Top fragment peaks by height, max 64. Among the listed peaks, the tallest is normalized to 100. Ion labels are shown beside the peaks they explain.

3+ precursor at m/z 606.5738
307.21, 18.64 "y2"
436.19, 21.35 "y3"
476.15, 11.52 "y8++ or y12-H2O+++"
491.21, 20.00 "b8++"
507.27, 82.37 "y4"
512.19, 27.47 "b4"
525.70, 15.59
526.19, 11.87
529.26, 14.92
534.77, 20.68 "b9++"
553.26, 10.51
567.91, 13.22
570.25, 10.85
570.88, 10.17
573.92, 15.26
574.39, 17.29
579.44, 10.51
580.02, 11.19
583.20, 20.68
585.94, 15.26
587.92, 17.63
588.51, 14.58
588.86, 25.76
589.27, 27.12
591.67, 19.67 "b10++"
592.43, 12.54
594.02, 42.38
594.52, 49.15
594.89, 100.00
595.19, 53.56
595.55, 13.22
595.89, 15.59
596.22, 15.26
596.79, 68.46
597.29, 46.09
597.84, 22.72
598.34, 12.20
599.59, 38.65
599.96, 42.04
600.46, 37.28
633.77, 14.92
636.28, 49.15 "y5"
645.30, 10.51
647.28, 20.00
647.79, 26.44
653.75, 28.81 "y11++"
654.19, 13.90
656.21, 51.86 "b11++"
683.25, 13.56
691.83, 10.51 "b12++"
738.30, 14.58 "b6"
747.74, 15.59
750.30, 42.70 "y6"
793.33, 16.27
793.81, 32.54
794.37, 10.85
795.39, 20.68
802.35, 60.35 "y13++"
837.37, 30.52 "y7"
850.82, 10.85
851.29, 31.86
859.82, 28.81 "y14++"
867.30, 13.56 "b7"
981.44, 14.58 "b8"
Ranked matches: {"VDC[Carbamidomethyl]HPEENSNEAEC[Carbamidomethyl]K": "confident, 99%"}
Explained intensity: 35%; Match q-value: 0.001; Neutral mass: 1816.700 Da

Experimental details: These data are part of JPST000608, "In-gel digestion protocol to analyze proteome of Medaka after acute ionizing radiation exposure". Adult wild-type Medaka were either sham-exposed or acutely exposed to 0.5 Gy of caesium-137 gamma radiation, then dissected 24 h later into carcasses, organs and intestines. Tissue proteomes were compared by SDS-PAGE lane fractionation, in-gel tryptic digestion and LC-MS/MS to find radiation-responsive proteins. Cleavage enzyme: trypsin. MS2 resolution: low (0.5 m/z tolerance).